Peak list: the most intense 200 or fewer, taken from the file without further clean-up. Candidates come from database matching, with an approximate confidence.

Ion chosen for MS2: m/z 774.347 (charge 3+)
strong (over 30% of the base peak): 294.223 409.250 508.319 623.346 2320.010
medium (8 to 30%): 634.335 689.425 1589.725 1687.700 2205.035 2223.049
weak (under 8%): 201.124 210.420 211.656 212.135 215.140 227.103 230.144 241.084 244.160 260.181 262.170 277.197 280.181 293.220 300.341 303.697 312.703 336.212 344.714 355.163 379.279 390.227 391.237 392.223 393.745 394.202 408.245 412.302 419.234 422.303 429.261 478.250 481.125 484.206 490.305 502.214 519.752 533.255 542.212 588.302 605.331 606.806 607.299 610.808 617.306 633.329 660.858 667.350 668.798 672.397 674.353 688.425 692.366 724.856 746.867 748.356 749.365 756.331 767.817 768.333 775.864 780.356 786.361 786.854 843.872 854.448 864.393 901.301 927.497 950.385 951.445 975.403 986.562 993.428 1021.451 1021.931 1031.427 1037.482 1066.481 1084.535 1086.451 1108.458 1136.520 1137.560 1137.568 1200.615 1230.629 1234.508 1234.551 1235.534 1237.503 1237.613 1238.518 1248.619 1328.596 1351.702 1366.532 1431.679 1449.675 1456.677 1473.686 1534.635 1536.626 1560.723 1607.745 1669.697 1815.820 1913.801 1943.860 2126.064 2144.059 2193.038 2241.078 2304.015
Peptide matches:
1. R[Label:13C(6)]PR[Label:13C(6)]PST[Phospho]PAEEDEDDPEQEK[Label:2H(4)] (confidence 0.55)
2. R[Label:13C(6)]PR[Label:13C(6)]PS[Phospho]TPAEEDEDDPEQEK[Label:2H(4)] (confidence 0.40)
Source protein: Histone-lysine N-methyltransferase SETD1A (SETD1A, O15047)
Position in protein: 911-929
Observed mass: 2320.019 Da
Matched peaks (top candidate): 689.43 (b6-H3PO4+), 634.34 (y5+), 1589.73 (b14-H3PO4+), 1687.70 (b14+), 1534.64 (y13+), 260.18 (b2+), 749.37 (y6+), 768.33 (parent-H2O+++), 1815.82 (b16-H3PO4+), 1230.63 (b11-H3PO4+), 1328.60 (b11+), 1084.54 (b9+), 1669.70 (b14-H2O+), 408.25 (y3+), 767.82 (y13++), 1913.80 (b16+), 1108.46 (y9+), 993.43 (y8+), 1366.53 (y11+), 262.17 (y2-H2O+), 422.30 (b3+), 478.25 (b8++), 1237.50 (y10+), 607.30 (b10++), 986.56 (b9-H3PO4+), 280.18 (y2+), 1943.86 (b17-H3PO4+), 390.23 (y3-H2O+), 303.70 (b5++), 394.20 (b6++), 393.75 (b7-H3PO4++), 1031.43 (y17++), 864.39 (y7+), 950.39 (y16++), 617.31 (y5-NH3+), 429.26 (b8-H3PO4++), 211.66 (b3++)

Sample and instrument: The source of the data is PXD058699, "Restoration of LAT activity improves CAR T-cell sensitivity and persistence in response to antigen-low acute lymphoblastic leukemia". The sample is from Homo sapiens. For digestion, trypsin was used. MS used: Q Exactive HF-X. Fragment peaks have been charge-reduced to 1+ wherever their charge could be determined.